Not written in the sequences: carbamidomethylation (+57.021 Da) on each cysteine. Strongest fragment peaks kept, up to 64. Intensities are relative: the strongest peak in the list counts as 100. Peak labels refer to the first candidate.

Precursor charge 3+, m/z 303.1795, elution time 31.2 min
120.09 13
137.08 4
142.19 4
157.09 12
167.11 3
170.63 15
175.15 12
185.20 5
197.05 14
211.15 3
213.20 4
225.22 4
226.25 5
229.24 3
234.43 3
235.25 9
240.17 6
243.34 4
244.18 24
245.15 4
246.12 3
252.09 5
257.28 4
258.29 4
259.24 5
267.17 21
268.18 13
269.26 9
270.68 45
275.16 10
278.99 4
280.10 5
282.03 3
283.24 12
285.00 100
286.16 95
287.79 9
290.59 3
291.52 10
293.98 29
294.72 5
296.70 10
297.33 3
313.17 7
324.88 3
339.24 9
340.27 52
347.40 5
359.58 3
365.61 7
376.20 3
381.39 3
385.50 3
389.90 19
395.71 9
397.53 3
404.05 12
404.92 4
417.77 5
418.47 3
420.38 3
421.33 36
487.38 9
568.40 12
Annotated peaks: {"y2 +AK(+8)": 226.25, "y3 +G": 283.24, "y4 +G": 340.27, "y4++": 170.63, "y5 +F": 487.38, "y5++": 244.18, "b4": 421.33, "b5 +F": 568.40, "b5++": 285.00, "F immonium": 120.09}
Peptide call: AHVIFGGAK(+8)
Probability correct: 0.95
Chemical formula: C36[13C]6H66N10[15N]2O10 | Calculated mass: 906.5167 Da | Intensity explained: 36% | Cleavages seen: 4 of 8 | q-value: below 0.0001 | Protein: Uncharacterized protein (NWMN_0677, A0A0H3K7H0) | Taxon: Staphylococcus aureus | Precursor neutral mass: 906.517 Da | Order taken from the database: A1-I4, A8-K9

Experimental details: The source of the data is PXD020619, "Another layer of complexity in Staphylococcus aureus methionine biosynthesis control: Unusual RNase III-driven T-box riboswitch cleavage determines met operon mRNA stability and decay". This sample is of Staphylococcus aureus subsp. aureus str. Newman origin. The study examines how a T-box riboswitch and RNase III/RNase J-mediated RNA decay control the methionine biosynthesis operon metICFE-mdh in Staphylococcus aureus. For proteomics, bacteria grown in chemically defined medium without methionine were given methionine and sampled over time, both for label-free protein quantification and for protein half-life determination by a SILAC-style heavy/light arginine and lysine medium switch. Digestion of the proteins employed trypsin. Fragmentation mode: CID. Fragment masses are of low resolution, good to about 0.5 m/z.